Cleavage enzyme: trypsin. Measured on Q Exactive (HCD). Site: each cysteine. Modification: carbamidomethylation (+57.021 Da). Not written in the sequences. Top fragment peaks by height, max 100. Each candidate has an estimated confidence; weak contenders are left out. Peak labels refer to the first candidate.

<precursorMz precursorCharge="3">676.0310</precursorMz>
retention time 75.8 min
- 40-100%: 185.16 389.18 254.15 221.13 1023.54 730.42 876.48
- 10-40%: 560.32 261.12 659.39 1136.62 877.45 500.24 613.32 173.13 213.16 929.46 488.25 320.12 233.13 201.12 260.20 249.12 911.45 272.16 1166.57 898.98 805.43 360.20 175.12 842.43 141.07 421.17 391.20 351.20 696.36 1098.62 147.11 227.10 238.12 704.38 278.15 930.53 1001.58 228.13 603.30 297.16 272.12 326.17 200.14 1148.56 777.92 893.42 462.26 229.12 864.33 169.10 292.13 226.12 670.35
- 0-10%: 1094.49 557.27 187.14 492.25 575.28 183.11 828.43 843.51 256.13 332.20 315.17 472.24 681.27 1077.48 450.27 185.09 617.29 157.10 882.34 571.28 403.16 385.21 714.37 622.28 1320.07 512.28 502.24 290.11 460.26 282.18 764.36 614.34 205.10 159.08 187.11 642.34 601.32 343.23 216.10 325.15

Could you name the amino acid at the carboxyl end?
Lysine (K)

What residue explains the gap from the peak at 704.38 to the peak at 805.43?
Gap 101.05: threonine (T), residue mass 101.05.

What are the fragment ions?
m/z 141.07: b2-18
m/z 147.11: y1
m/z 159.08: b2
m/z 254.15: b3-18
m/z 260.20: y2
m/z 272.12: int. GDV
m/z 272.16: b3
m/z 320.12: int. FGD
m/z 332.20: int. LFA
m/z 385.21: int. GDVL
m/z 421.17: int. TFGD
m/z 462.26: y4
m/z 512.28: y9^2
m/z 560.32: y10-17^2
m/z 601.32: b6-18
m/z 670.35: precursor-17^3
m/z 704.38: y6
m/z 777.92: y14^2
m/z 805.43: y7
m/z 828.43: y15^2
m/z 876.48: y8
m/z 1023.54: y9
m/z 1136.62: y10

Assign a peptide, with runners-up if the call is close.
* GTLVTFGDVLFATNKSDLK, probability 0.99

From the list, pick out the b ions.
b2 and b3.

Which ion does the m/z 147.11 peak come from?
It is y1 at m/z 147.11: the last residue (K), charge 1+.